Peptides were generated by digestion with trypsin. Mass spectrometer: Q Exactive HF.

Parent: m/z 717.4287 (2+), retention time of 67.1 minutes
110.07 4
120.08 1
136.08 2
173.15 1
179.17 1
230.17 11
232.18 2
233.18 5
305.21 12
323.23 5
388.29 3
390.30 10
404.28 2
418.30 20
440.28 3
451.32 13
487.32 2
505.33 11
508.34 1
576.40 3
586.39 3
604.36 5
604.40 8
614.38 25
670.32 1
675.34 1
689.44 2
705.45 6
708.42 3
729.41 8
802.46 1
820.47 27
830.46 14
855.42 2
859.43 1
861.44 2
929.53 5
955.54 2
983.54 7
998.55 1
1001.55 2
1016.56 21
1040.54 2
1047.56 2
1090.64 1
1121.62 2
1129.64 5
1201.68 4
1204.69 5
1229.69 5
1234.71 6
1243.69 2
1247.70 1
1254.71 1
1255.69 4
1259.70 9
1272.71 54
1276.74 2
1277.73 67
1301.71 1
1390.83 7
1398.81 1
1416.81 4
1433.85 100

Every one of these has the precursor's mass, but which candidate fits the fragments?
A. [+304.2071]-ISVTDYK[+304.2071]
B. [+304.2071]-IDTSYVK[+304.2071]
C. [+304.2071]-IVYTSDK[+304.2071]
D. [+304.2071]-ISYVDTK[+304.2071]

A. The number of matched b and y ions is 12 for A, 4 for B, 4 for C and 6 for D.

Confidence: 0.99
Peak assignments:
* 1433.85 = precursor
* 820.47 = b5
* 614.38 = y2
* 1016.56 = y6
* 418.30 = b1
* 830.46 = y4
* 451.32 = y1
* 305.21 = intact tag
* 505.33 = b2
* 390.30 = a1
* 604.40 = b3
* 729.41 = y3
* 983.54 = b6
* 705.45 = b4
* 929.53 = y5
* 576.40 = a3
* 586.39 = b3-H2O
* 708.42 = precursor-H2O++
* 955.54 = a6
* 136.08 = imm(Y)
* 487.32 = b2-H2O
* 998.55 = y6-H2O
* 802.46 = b5-H2O